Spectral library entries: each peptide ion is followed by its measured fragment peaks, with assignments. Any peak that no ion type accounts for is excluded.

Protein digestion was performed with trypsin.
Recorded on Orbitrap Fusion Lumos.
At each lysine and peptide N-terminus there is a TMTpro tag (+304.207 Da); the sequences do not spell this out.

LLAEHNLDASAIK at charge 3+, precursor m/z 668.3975
110.071 36 immonium H
228.133 4 int NL
252.109 7 int HN
305.214 5 tag ion
390.303 4 a1
418.298 15 b1
434.763 71 b5^2
451.319 56 y1
482.780 6 b6-H2O^2
491.785 100 b6^2
531.382 20 b2
548.327 19 b7^2
564.403 37 y2
596.832 5 b8-H2O^2
597.327 21 b8-NH3^2
602.418 30 b3
605.840 68 b8^2
635.440 26 y3
641.358 14 b9^2
675.869 22 b10-H2O^2
684.874 7 b10^2
703.467 9 a4
711.388 8 b11-H2O^2
722.472 32 y4
731.461 92 b4
793.510 24 y5
840.525 3 a5
868.518 9 b5
908.535 28 y6
1021.618 11 y7
1135.663 6 y8
Probability correct: 0.99

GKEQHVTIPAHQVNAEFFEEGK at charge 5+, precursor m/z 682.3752
120.081 62 immonium F
226.164 10 y1^2
254.674 17 y2^2
277.118 13 int EF
396.903 17 b5^3
429.926 11 b6^3
451.320 32 y1
463.609 17 b7^3
508.341 100 y2
526.322 17 b4^2
594.850 24 b5^2
603.019 19 b11^3
637.384 49 y3
645.706 47 b12^3
678.729 31 b13^3
716.743 40 b14^3
740.422 42 b15^3
751.452 29 b8^2
766.425 26 y4
783.436 75 b16^3
832.458 26 b17^3
835.499 13 b10^2
904.025 14 b11^2
Probability correct: 0.99